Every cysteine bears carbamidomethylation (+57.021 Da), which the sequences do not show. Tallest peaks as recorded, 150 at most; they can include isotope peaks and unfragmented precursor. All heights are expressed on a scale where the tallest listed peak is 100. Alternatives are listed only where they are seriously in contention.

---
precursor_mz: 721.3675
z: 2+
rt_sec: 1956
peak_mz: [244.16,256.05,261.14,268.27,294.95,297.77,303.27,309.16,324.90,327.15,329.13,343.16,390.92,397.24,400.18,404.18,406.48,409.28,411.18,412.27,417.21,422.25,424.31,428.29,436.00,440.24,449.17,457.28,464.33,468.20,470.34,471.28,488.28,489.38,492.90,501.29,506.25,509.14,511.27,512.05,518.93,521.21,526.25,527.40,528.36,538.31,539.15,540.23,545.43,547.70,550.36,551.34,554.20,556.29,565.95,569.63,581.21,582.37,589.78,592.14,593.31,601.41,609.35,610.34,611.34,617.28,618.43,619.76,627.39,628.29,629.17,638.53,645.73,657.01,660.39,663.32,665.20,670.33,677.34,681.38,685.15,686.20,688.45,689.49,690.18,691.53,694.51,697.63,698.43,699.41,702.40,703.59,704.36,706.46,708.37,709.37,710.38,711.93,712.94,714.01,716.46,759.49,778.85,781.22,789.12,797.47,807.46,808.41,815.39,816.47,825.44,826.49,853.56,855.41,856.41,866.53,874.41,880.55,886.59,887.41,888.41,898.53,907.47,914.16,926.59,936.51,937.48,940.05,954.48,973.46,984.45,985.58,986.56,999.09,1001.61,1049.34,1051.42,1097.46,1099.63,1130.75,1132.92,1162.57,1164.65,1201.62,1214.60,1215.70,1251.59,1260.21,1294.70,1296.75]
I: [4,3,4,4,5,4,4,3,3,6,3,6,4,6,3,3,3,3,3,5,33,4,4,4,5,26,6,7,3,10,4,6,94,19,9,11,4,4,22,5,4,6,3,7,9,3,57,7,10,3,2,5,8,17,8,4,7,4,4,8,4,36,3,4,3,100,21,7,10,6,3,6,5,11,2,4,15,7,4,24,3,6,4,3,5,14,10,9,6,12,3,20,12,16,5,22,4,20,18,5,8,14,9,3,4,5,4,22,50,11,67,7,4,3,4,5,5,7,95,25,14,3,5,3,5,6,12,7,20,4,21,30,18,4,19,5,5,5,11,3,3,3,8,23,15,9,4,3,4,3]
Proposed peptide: VGADNVAVVEPSER (0.99)
PTMs: none
Elemental formula: C60H100N18O23
Theoretical neutral mass: 1440.7209 Da
Matched intensity: 51%
Cleavages seen: 8 of 13
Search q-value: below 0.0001
Protein: Sulfide:quinone oxidoreductase, mitochondrial (SQOR, A0A8C0RIL1)
Residues: 66-79
Peaks accounted for: b4+ (343.16); b5-NH3+ (440.24); b5+ (457.28); y4+ (488.28); y4+ isotope (489.38); a6+ (528.36); b6-H2O+ (538.31); b6-NH3+ (539.15); b6-NH3+ isotope (540.23); b6+ (556.29); b7-H2O+ (609.35); b7-NH3+ (610.34); y5+ (617.28); y5+ isotope (618.43); b7+ (627.39); y6-NH3+ (699.41); b8-H2O+ (708.37); b8-NH3+ (709.37); b8-NH3+ isotope (710.38); y6+ (716.46); b9-H2O+ (807.46); b9-NH3+ (808.41); y7+ (815.39); y7+ isotope (816.47); b9+ (825.44); b9+ isotope (826.49); y8+ (886.59); y8+ isotope (887.41); b10-H2O+ (936.51); b10-NH3+ (937.48); b10+ (954.48); y9+ (985.58); y9+ isotope (986.56); y10+ (1099.63); y11+ (1214.60); y11+ isotope (1215.70)

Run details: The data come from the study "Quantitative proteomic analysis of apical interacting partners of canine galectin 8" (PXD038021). The material is from Canis lupus familiaris. Recorded for this sample: treatment: GST-galectin 8 pull-down; extract: apical biotinylation and two-step affinity purification. The digest was prepared with trypsin. Fragmentation was carried out by CID, with LTQ Orbitrap Elite as the instrument. Fragment tolerance: 0.5 m/z.